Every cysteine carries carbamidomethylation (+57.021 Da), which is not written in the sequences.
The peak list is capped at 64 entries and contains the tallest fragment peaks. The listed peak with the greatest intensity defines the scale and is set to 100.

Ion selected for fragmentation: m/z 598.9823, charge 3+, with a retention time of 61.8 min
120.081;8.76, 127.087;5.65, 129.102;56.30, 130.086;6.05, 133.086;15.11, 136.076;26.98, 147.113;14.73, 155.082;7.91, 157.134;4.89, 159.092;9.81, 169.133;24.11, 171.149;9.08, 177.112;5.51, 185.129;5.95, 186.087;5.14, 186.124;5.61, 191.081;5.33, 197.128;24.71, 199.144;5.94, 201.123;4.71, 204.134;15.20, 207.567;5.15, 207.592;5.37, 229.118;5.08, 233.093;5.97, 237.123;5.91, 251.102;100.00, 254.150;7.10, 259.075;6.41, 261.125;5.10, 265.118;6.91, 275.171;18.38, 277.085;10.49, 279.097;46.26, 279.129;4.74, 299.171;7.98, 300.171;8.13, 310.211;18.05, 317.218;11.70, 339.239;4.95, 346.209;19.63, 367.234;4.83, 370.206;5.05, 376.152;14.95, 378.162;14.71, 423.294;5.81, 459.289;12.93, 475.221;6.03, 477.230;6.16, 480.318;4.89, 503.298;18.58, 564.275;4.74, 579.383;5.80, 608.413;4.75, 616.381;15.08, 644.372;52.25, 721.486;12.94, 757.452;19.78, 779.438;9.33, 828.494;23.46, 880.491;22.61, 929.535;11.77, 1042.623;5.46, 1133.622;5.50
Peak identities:
m/z 147.113: y_1 +K
m/z 275.171: y_3 +GA
m/z 346.209: y_4 +A
m/z 459.289: y_5 +L
m/z 644.372: y_7 +GQ
m/z 757.452: y_8 +L
m/z 828.494: y_9 +A
m/z 929.535: y_10 +T
m/z 1042.623: y_11 +L
m/z 279.097: b_2 +DY
m/z 378.162: b_3 +V
m/z 477.230: b_4 +V
m/z 129.102: y_1-H2O
m/z 130.086: y_1-NH3
m/z 201.123: y_2-NH3
m/z 251.102: a_2
m/z 157.134: internal AL-CO
m/z 171.149: internal VV-CO
m/z 185.129: internal AL
m/z 186.087: internal GQ
m/z 199.144: internal VV
m/z 229.118: internal VE
m/z 259.075: internal EM[+15.9949]-H2O
m/z 261.125: internal M[+15.9949]L
m/z 277.085: internal EM[+15.9949]
m/z 299.171: internal LGQ
m/z 370.206: internal ALGQ
m/z 376.152: internal VEM[+15.9949]
m/z 475.221: internal VVEM[+15.9949]
m/z 136.076: imm Y
Assignment: DYVVEM[+15.9949]LTALGQLAGAK
Chance of being right: 98%
Mass error: +1.0 ppm
Backbone bonds with an ion: 12 of 16
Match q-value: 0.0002
Stretches of unproven order: D1-Y2, E5-M6, G11-Q12, G15-A16

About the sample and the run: The digest was prepared with trypsin. Instrument: Q Exactive, HCD.